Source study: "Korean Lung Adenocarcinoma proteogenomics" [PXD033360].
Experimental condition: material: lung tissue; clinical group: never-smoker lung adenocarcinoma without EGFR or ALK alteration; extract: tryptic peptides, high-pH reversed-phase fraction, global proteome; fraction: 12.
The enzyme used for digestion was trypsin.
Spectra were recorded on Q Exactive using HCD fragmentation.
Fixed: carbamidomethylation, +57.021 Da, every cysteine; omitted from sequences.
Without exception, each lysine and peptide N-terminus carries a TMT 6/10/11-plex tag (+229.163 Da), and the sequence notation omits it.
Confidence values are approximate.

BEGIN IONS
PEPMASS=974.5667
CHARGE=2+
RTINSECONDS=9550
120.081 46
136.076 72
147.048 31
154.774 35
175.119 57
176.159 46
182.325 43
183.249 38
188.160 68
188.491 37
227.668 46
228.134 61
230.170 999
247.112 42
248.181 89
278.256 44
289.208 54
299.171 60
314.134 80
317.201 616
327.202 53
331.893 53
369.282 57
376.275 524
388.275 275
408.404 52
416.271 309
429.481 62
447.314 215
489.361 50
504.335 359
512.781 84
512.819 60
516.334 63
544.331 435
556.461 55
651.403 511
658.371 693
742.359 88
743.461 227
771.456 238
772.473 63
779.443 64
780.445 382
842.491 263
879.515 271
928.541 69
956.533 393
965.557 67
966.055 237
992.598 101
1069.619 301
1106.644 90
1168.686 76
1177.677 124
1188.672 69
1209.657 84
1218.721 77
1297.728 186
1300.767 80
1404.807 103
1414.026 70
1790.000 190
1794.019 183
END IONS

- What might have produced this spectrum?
  SVQNLANLVEFGAK
Est. probability: 99%

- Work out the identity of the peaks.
  120.081 imm F, 228.134 internal VQ, 230.170 tag ion, 289.208 a1, 299.171 internal NLA, 317.201 b1, 327.202 internal NLV, 376.275 y1, 388.275 a2, 416.271 b2, 447.314 y2, 504.335 y3, 516.334 a3, 544.331 b3, 651.403 y4, 658.371 b4, 743.461 a5, 771.456 b5, 780.445 y5, 842.491 b6, 879.515 y6, 928.541 a7, 956.533 b7, 965.557 parent-18^2+, 966.055 parent-17^2+, 992.598 y7, 1069.619 b8, 1106.644 y8, 1168.686 b9, 1177.677 y9, 1297.728 b10, 1404.807 y11

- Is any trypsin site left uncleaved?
  Missed sites: 0.